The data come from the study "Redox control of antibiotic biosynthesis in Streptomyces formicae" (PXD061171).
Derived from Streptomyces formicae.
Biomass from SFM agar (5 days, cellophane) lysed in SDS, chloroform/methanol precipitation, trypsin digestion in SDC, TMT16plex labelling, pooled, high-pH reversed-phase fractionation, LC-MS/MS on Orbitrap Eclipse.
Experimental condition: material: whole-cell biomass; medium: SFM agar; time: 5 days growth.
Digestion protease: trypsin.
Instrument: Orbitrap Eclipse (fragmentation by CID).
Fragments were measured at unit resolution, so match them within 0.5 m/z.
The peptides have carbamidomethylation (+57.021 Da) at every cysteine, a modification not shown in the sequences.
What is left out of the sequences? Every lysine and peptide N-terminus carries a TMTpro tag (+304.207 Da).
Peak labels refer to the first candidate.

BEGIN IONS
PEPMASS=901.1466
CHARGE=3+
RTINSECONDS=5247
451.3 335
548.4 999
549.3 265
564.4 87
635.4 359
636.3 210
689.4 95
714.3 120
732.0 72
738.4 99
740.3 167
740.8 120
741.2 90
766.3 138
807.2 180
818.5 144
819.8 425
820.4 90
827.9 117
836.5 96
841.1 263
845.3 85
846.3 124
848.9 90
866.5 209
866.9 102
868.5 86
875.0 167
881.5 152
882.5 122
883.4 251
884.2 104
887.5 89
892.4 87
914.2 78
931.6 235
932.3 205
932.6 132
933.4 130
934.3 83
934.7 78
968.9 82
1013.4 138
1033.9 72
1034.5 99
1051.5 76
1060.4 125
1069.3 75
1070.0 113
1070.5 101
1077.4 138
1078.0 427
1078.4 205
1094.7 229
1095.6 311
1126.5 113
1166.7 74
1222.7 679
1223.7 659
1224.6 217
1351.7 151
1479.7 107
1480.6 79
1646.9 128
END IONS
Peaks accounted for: y1 +K = 451.3, y2 +P = 548.4, y3 +S = 635.4, y4 +M = 766.3, y5 +D = 881.5, y7 +GL = 1051.5, y11 = 1479.7, y11++ = 740.3, b4 = 689.4, b5 +E = 818.5, b6 +I = 931.6, b7 +Y = 1094.7, b8 +Q = 1222.7, b16++ = 1033.9, b17++ +S = 1078.0, b18++ +P = 1126.5, y2 isotope = 549.3, b8 isotope = 1223.7, y11 isotope = 1480.6
Peptide: TGLIEIYQPDESGLDMSPK (99%)
Chemical formula: C107[13C]14H195N23[15N]4O39S; Monoisotopic mass: 2700.4177 Da; Precursor error: +0.1 ppm; Intensity explained: 46%; Cleavages seen: 11 of 18; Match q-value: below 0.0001; Protein: Mannosylglycerate hydrolase MGH1-like glycoside hydrolase domain-containing protein (KY5_0712, A0A291Q1W1); Position in protein: 157-175; Species: Streptomyces formicae; Residues the ladder does not order: T1-I4, P9-S12, G13-L14